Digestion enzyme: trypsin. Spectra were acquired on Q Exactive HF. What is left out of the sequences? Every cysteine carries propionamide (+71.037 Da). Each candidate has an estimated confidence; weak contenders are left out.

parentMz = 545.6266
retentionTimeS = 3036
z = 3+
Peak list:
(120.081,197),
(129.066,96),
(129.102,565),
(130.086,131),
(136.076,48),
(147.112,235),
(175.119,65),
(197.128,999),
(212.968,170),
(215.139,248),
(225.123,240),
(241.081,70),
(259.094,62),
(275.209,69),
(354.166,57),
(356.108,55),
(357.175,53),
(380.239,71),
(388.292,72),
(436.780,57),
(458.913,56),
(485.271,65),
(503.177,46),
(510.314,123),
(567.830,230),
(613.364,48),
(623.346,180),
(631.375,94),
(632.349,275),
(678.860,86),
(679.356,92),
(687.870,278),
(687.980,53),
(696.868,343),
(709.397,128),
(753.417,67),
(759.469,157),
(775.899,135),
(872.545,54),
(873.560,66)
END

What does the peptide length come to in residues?
13 residues long.

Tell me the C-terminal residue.
Lysine, i.e. K.

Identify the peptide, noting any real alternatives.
{"ELEEDFIKNELKK": "99%"}

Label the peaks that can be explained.
129.10	y1-H2O
696.87	y11 2+
687.87	y11-H2O 2+
632.35	y10 2+
215.14	a2
225.12	b2-H2O
147.11	y1
567.83	y9 2+
120.08	imm. F
623.35	y10-H2O 2+
759.47	y6
130.09	y1-NH3
510.31	y8 2+
631.38	y5
388.29	y3
380.24	y6 2+
241.08	internal-EE-H2O
275.21	y2
753.42	y12 2+
485.27	internal-IKNE
259.09	internal-EE
436.78	y7 2+
354.17	b3-H2O
357.18	internal-NEL
613.36	y5-H2O